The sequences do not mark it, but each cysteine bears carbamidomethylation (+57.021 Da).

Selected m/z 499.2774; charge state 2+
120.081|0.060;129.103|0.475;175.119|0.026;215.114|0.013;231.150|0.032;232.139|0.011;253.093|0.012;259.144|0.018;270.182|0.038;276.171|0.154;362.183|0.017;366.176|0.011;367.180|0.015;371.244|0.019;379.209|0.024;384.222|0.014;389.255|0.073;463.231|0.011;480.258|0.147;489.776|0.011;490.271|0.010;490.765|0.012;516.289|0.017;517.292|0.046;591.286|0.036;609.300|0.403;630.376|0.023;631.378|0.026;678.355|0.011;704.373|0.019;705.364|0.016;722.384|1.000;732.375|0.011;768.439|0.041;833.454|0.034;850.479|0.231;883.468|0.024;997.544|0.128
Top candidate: FKIETFGR
Posterior probability: 0.99
Modified residues: none
Calculated monoisotopic mass: 996.5393 Da
Precursor error: +1.0 ppm
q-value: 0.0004
Taxon: Trichoplusia ni
Precursor neutral mass: 996.540 Da
Stretches of unproven order: none
Explained peaks: y6 722.384 | y5 609.300 | y7 850.479 | b2 276.171 | y4 480.258 | precursor 997.544 | b3 389.255 | Imm-F 120.081 | y5-H2O 591.286 | y7-NH3 833.454 | y1 175.119 | y3 379.209 | y6-H2O 704.373 | b3-H2O 371.244 | b2-NH3 259.144 | y3-NH3 362.183 | y6-NH3 705.364 | y2-NH3 215.114 | precursor-NH3^2+ 490.765 | y4-NH3 463.231 | y2 232.139 | precursor-H2O^2+ 490.271

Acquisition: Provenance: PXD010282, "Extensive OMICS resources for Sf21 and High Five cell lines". Species listed for the study: Spodoptera frugiperda and Trichoplusia ni. Conditions of this sample: strain: High Five; material: cells; extract: tryptic peptides, high pH reversed-phase prefractionated; method: MaxQuant Andromeda peak list, HCD FTMS. The enzyme used for digestion was trypsin. Fragment peaks have been charge-reduced to 1+ wherever their charge could be determined.